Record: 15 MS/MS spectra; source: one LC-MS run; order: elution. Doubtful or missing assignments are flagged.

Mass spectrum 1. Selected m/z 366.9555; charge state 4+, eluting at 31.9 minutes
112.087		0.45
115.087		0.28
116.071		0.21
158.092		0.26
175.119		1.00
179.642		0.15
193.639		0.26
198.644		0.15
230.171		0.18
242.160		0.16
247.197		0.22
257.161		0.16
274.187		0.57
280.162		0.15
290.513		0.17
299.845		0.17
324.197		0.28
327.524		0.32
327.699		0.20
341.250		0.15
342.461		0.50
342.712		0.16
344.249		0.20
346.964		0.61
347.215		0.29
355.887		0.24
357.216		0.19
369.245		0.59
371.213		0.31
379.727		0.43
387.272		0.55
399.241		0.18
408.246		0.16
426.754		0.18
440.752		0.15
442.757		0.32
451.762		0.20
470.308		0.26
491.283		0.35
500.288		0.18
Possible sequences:
1) [TMT6plex]-RPSGNRT[Phospho]LVR | 0.80
2) [TMT6plex]-RPS[Phospho]GNRTLVR | 0.15
The doubt is over which residue is modified.
Assigned peaks for the leading candidate: 112.09 is imm(R-NH3), 158.09 is y1-NH3, 175.12 is y1, 193.64 is b1++, 230.17 is whole tag, 257.16 is y2-NH3, 274.19 is y2, 299.85 is b6+++, 342.46 is prec-H3PO4++++, 342.71 is prec-H3PO4++++ iso1, 371.21 is b5++, 387.27 is y3, 399.24 is y7-H3PO4++, 440.75 is b6-NH3++, 442.76 is y8-H3PO4++, 470.31 is y4-H3PO4, 491.28 is y9-H3PO4++

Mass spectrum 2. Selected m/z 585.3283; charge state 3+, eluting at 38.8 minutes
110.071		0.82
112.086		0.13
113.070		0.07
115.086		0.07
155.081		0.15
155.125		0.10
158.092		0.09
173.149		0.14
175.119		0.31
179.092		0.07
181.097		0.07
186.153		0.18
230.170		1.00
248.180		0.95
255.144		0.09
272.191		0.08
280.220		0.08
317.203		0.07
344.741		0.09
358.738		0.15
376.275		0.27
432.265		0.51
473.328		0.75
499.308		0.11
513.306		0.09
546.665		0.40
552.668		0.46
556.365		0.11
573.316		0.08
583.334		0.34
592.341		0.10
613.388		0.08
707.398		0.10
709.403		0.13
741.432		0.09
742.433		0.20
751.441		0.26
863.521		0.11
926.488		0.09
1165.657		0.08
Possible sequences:
1) [TMT6plex]-K[TMT6plex]EET[Phospho]PGTPK[TMT6plex] | 0.50
2) [TMT6plex]-K[TMT6plex]EETPGT[Phospho]PK[TMT6plex] | 0.50
The doubt is over which residue is modified.
Assigned peaks for the leading candidate: 230.17 is whole tag, 358.74 is b2++, 376.28 is y1, 473.33 is y2, 513.31 is b5-H3PO4++, 552.67 is prec-H3PO4+++, 556.37 is y3-H2O, 592.34 is b7-H3PO4++, 613.39 is y4-H2O

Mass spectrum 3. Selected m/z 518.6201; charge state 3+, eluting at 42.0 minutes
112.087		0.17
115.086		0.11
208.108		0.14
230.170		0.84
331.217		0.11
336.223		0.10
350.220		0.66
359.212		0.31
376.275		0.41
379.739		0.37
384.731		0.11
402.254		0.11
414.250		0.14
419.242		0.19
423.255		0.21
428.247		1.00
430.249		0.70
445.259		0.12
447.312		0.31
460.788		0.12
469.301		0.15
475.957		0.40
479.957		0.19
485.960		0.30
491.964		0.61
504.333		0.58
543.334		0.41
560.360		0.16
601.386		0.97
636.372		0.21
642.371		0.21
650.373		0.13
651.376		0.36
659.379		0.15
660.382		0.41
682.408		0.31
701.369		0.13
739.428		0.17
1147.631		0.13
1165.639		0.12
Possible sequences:
1) [TMT6plex]-EAIRSS[Phospho]PGAK[TMT6plex] | 0.65
2) [TMT6plex]-EAIRS[Phospho]SPGAK[TMT6plex] | 0.35
The doubt is over which residue is modified.
Assigned peaks for the leading candidate: 112.09 is imm(R-NH3), 230.17 is whole tag, 331.22 is a1, 350.22 is b4++, 359.21 is b1, 376.28 is y1, 384.73 is b5-H2O++, 402.25 is a2, 428.25 is b6-H3PO4++, 430.25 is b2, 447.31 is y2, 485.96 is prec-H3PO4+++, 504.33 is y3, 543.33 is b3, 601.39 is y4, 682.41 is b4-NH3

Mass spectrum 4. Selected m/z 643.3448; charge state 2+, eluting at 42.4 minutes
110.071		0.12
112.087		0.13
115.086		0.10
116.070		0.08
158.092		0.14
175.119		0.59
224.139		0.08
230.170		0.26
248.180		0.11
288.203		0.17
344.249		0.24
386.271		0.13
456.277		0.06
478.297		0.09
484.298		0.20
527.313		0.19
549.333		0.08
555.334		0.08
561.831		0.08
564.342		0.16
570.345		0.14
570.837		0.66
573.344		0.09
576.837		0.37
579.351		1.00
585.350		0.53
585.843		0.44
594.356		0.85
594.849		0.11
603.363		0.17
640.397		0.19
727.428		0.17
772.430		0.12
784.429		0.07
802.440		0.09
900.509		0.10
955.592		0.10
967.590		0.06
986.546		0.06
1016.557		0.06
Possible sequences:
1) [TMT6plex]-RSALSSS[Phospho]LR | 0.55
2) [TMT6plex]-RSALSS[Phospho]SLR | 0.25
3) [TMT6plex]-RSALS[Phospho]SSLR | 0.10
The doubt is over which residue is modified.
Assigned peaks for the leading candidate: 112.09 is imm(R-NH3), 158.09 is y1-NH3, 175.12 is y1, 230.17 is whole tag, 288.20 is y2, 386.27 is b1, 456.28 is b2-NH3, 527.31 is b3-NH3, 594.36 is prec-H3PO4++, 640.40 is b4-NH3, 727.43 is b5-NH3, 802.44 is y8-H3PO4, 900.51 is b7-H3PO4

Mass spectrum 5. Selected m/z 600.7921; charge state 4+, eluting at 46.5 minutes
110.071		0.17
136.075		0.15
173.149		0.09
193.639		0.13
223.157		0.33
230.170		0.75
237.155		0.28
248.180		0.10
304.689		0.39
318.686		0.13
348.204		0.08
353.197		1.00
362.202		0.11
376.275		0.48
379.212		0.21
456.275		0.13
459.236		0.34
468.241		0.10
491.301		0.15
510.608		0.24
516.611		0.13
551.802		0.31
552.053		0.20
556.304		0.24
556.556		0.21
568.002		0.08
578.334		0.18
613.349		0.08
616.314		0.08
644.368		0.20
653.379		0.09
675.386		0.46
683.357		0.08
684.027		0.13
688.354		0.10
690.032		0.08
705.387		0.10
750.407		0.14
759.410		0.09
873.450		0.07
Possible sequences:
1) [TMT6plex]-RSYS[Phospho]PDGK[TMT6plex]ES[Phospho]PSDK[TMT6plex] | 0.99
Assigned peaks: 136.08 is imm(Y), 193.64 is b1++, 230.17 is whole tag, 237.16 is b2++, 318.69 is b3++, 353.20 is b4-H3PO4++, 376.28 is y1, 456.28 is b2-NH3, 459.24 is b6-H3PO4++, 491.30 is y2, 578.33 is y3, 644.37 is y8-H3PO4++, 675.39 is y4, 705.39 is b4-H3PO4, 750.41 is y10-H3PO4++, 873.45 is y6-H3PO4

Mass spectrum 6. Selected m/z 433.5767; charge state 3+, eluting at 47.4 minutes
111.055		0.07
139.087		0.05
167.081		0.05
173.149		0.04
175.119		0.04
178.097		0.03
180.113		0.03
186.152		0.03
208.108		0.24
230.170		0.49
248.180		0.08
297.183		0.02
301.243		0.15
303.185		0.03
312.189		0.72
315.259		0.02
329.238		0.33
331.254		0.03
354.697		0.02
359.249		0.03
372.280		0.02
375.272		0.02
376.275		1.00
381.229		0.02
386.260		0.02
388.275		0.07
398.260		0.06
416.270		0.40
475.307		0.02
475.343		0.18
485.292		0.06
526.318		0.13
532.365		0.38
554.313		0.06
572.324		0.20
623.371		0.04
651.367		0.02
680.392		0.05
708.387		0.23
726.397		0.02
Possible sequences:
1) [TMT6plex]-VSSS[Phospho]PGVK[TMT6plex] | 0.80
2) [TMT6plex]-VSS[Phospho]SPGVK[TMT6plex] | 0.20
The doubt is over which residue is modified.
Assigned peaks for the leading candidate: 230.17 is whole tag, 301.24 is a1, 329.24 is b1, 359.25 is y1-NH3, 376.28 is y1, 388.28 is a2, 398.26 is b2-H2O, 416.27 is b2, 475.31 is a3, 475.34 is y2, 485.29 is b3-H2O, 532.37 is y3, 572.32 is b4-H3PO4, 726.40 is b6-H3PO4

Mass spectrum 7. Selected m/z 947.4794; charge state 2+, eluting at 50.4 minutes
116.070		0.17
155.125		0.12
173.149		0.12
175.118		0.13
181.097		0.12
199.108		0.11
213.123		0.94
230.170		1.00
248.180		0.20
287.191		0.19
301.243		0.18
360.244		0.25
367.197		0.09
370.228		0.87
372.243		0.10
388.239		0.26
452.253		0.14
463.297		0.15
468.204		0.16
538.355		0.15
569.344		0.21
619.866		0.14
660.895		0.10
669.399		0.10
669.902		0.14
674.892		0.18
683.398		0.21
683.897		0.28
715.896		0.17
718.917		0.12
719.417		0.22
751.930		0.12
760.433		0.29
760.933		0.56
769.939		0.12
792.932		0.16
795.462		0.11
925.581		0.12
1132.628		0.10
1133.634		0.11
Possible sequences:
1) [TMT6plex]-GTPM[Oxidation]K[TMT6plex]PNTQAT[Phospho]PP | 0.45
2) [TMT6plex]-GT[Phospho]PM[Oxidation]K[TMT6plex]PNTQATPP | 0.40
The doubt is over which residue is modified.
Assigned peaks for the leading candidate: 116.07 is y1, 213.12 is y2, 230.17 is whole tag, 287.19 is b1, 360.24 is a2, 367.20 is y4-H3PO4, 370.23 is b2-H2O, 388.24 is b2, 925.58 is b5-CH4SO

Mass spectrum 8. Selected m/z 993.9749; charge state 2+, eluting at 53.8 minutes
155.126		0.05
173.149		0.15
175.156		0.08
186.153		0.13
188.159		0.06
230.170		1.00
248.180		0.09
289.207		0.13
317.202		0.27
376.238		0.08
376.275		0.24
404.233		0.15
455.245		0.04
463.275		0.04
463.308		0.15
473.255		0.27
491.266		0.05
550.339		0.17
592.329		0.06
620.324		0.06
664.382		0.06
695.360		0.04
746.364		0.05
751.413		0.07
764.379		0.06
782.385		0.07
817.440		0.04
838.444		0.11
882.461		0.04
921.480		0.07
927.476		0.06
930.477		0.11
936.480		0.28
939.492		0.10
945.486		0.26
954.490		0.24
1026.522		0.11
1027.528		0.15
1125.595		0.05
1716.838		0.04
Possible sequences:
1) [TMT6plex]-SSSFGS[Phospho]VSTSSNSSK[TMT6plex] | 0.95
Assigned peaks: 230.17 is whole tag, 289.21 is a1, 317.20 is b1, 376.24 is a2, 376.28 is y1, 404.23 is b2, 463.28 is a3, 463.31 is y2, 473.26 is b3-H2O, 491.27 is b3, 550.34 is y3, 620.32 is b4-H2O, 664.38 is y4, 695.36 is b5, 751.41 is y5, 764.38 is b6-H3PO4, 838.44 is y6, 921.48 is y7-H2O, 939.49 is y7, 1026.52 is y8, 1125.60 is y9

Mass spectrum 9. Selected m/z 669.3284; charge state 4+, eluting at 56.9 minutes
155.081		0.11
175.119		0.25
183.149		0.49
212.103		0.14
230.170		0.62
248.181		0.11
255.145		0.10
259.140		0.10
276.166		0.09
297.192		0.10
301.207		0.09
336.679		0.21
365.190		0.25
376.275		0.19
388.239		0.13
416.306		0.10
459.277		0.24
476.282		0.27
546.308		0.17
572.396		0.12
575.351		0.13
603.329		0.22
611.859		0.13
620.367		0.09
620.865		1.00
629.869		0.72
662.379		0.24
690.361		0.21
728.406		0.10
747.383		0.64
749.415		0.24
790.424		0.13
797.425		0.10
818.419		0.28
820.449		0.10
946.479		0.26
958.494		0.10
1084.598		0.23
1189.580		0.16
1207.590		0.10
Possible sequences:
1) [TMT6plex]-ASASGSGAQVGGPISSGSS[Phospho]ASSVTVTR | 0.35
2) [TMT6plex]-ASASGSGAQVGGPISSGS[Phospho]SASSVTVTR | 0.25
3) [TMT6plex]-ASASGSGAQVGGPISS[Phospho]GSSASSVTVTR | 0.20
4) [TMT6plex]-ASASGSGAQVGGPIS[Phospho]SGSSASSVTVTR | 0.20
The doubt is over which residue is modified.
Assigned peaks for the leading candidate: 155.08 is internal GP, 175.12 is y1, 212.10 is internal GGP, 230.17 is whole tag, 259.14 is y2-NH3, 276.17 is y2, 301.21 is b1, 388.24 is b2, 459.28 is b3, 476.28 is y4, 546.31 is b4, 575.35 is y5, 603.33 is b5, 662.38 is y6, 690.36 is b6, 747.38 is b7, 749.42 is y7, 790.42 is a8, 818.42 is b8, 820.45 is y8, 946.48 is b9, 1207.59 is y13-H3PO4

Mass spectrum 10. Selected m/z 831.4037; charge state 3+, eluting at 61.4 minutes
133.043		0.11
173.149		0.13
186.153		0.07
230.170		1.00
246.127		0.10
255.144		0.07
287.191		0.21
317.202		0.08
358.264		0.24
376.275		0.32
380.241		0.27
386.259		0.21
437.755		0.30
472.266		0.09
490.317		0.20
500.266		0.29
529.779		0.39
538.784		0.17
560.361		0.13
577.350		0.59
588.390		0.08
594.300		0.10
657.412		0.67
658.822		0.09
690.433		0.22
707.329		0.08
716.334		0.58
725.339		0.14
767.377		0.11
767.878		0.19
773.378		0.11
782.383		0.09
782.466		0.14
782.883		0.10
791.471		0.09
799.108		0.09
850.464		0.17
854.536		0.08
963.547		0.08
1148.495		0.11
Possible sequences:
1) [TMT6plex]-K[TMT6plex]GDDS[Phospho]DEEDLC[Carbamidomethyl]ISNK[TMT6plex] | 0.90
Assigned peaks: 133.04 is imm(C(cam)), 230.17 is whole tag, 358.26 is y1-H2O, 376.28 is y1, 380.24 is b3++, 437.76 is b4++, 472.27 is b5-H3PO4++, 490.32 is y2, 529.78 is b6-H3PO4++, 577.35 is y3, 594.30 is b7-H3PO4++, 658.82 is b8-H3PO4++, 690.43 is y4, 716.33 is b9-H3PO4++, 850.46 is y5, 963.55 is y6

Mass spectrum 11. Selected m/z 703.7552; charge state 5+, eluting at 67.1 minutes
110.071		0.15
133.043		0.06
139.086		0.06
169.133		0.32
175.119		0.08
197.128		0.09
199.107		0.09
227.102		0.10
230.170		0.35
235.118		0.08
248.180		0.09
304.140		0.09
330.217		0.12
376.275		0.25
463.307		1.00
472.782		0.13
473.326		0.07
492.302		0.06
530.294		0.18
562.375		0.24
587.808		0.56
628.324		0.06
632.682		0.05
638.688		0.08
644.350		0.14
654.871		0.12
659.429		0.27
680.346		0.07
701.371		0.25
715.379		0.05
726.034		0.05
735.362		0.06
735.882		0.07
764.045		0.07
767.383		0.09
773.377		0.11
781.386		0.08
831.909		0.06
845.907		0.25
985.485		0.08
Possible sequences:
1) [TMT6plex]-NK[TMT6plex]QDDDLNC[Carbamidomethyl]EPLS[Phospho]PHNITPEPVSK[TMT6plex] | 0.75
2) [TMT6plex]-NK[TMT6plex]QDDDLNC[Carbamidomethyl]EPLSPHNIT[Phospho]PEPVSK[TMT6plex] | 0.20
The doubt is over which residue is modified.
Assigned peaks for the leading candidate: 110.07 is imm(H), 133.04 is imm(C(cam)), 169.13 is internal PV-CO, 197.13 is internal PV, 199.11 is internal TP, 227.10 is internal EP, 230.17 is whole tag, 235.12 is internal PH, 330.22 is y4++, 376.28 is y1, 463.31 is y2, 472.78 is b4++, 530.29 is b5++, 562.38 is y3, 587.81 is b6++, 644.35 is b7++, 659.43 is y4, 701.37 is b8++, 781.39 is b9++, 845.91 is b10++, 985.49 is b13-H3PO4++

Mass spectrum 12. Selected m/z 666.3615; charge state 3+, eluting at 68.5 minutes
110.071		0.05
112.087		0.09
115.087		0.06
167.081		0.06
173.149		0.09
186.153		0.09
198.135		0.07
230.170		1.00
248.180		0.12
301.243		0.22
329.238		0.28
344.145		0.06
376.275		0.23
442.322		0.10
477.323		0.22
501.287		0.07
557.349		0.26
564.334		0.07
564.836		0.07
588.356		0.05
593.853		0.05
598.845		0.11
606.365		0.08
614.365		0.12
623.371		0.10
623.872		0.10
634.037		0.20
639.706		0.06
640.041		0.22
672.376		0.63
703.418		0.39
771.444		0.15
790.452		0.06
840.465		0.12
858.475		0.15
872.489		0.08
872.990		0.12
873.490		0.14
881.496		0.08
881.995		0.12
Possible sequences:
1) [TMT6plex]-VLDDVSIRS[Phospho]PETK[TMT6plex] | 0.95
Assigned peaks: 112.09 is imm(R-NH3), 230.17 is whole tag, 301.24 is a1, 329.24 is b1, 344.15 is internal LDD, 376.28 is y1, 442.32 is b2, 477.32 is y2, 557.35 is b3, 564.33 is b8++, 564.84 is y8-H3PO4++, 588.36 is y3-H2O, 598.85 is b9-H3PO4++, 606.37 is y3, 614.37 is y9-H3PO4++, 672.38 is b4, 703.42 is y4, 771.44 is b5, 840.47 is b6-H2O, 858.48 is b6

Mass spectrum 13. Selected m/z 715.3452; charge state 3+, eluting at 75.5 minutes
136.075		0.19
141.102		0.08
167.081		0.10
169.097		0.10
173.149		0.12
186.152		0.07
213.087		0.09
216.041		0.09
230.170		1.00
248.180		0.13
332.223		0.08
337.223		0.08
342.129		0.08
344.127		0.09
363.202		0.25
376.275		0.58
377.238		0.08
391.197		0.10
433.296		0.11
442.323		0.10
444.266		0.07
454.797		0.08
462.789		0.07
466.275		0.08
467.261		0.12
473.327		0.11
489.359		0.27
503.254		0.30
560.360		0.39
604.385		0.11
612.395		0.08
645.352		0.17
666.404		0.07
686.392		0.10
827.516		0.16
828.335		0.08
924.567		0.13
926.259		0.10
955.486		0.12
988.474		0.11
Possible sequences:
1) [TMT6plex]-FERPMDY[Phospho]YEDLK[TMT6plex] | 0.55
2) [TMT6plex]-FERPMDYY[Phospho]EDLK[TMT6plex] | 0.35
The doubt is over which residue is modified.
Assigned peaks for the leading candidate: 136.08 is imm(Y), 216.04 is imm(Y(ph)), 230.17 is whole tag, 344.13 is internal PMD, 376.28 is y1, 377.24 is b1, 489.36 is y2, 503.25 is b6++, 604.39 is y3, 645.35 is b3-NH3, 828.34 is b10++, 988.47 is b6-NH3

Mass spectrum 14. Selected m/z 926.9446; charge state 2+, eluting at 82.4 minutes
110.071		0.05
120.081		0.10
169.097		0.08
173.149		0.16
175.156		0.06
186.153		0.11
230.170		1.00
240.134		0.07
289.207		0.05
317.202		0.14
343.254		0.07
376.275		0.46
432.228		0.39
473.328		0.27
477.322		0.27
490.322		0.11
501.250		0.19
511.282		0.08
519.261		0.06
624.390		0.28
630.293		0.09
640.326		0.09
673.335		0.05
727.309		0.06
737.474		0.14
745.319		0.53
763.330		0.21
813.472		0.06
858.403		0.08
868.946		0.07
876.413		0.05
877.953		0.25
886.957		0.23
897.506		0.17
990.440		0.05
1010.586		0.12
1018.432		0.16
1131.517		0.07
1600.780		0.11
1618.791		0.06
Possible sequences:
1) [TMT6plex]-SDS[Phospho]EDIC[Carbamidomethyl]LFTK[TMT6plex] | 0.99
Assigned peaks: 120.08 is imm(F), 230.17 is whole tag, 289.21 is a1, 317.20 is b1, 376.28 is y1, 432.23 is b2, 477.32 is y2, 501.25 is b3-H3PO4, 624.39 is y3, 630.29 is b4-H3PO4, 737.47 is y4, 745.32 is b5-H3PO4, 858.40 is b6-H3PO4, 877.95 is prec-H3PO4++, 897.51 is y5, 1010.59 is y6, 1018.43 is b7-H3PO4, 1131.52 is b8-H3PO4

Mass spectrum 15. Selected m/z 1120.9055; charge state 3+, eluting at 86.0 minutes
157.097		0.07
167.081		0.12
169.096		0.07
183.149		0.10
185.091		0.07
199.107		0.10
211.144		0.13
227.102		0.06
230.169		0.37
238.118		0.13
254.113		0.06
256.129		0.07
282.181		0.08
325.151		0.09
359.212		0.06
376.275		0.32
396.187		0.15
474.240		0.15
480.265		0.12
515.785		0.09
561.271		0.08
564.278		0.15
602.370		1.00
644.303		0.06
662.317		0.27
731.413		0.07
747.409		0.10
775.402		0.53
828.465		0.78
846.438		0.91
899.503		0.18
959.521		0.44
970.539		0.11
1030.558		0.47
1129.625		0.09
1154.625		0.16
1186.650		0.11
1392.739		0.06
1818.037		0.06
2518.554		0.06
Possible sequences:
1) [TMT6plex]-EDSTLALAVGSES[Phospho]PLATPASPSAAPEPEK[TMT6plex] | 0.35
2) [TMT6plex]-EDSTLALAVGSESPLATPAS[Phospho]PSAAPEPEK[TMT6plex] | 0.30
3) [TMT6plex]-EDSTLALAVGSESPLAT[Phospho]PASPSAAPEPEK[TMT6plex] | 0.20
4) [TMT6plex]-EDSTLALAVGS[Phospho]ESPLATPASPSAAPEPEK[TMT6plex] | 0.15
The doubt is over which residue is modified.
Assigned peaks for the leading candidate: 157.10 is internal VG, 167.08 is internal SP-H2O, 169.10 is internal PA, 183.15 is internal PL-CO, 185.09 is internal SP, 199.11 is internal TP, 211.14 is internal PL, 227.10 is internal PE, 230.17 is whole tag, 238.12 is internal PAS-H2O, 256.13 is internal PAS, 282.18 is internal PLA, 359.21 is b1, 376.28 is y1, 474.24 is b2, 561.27 is b3, 602.37 is y3, 644.30 is b4-H2O, 662.32 is b4, 731.41 is y4, 747.41 is a5, 775.40 is b5, 828.47 is y5, 846.44 is b6, 899.50 is y6, 959.52 is b7, 970.54 is y7, 1030.56 is b8, 1129.63 is b9, 1154.63 is y9, 1186.65 is b10

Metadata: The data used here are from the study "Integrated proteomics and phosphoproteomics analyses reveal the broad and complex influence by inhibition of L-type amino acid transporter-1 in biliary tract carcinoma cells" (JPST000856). The material is from Homo sapiens. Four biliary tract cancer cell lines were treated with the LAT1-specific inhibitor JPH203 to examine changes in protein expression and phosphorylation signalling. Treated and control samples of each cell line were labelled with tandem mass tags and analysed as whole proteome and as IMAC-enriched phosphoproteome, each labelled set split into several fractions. Proteins were subjected to digestion with trypsin. Spectrometer: Q Exactive.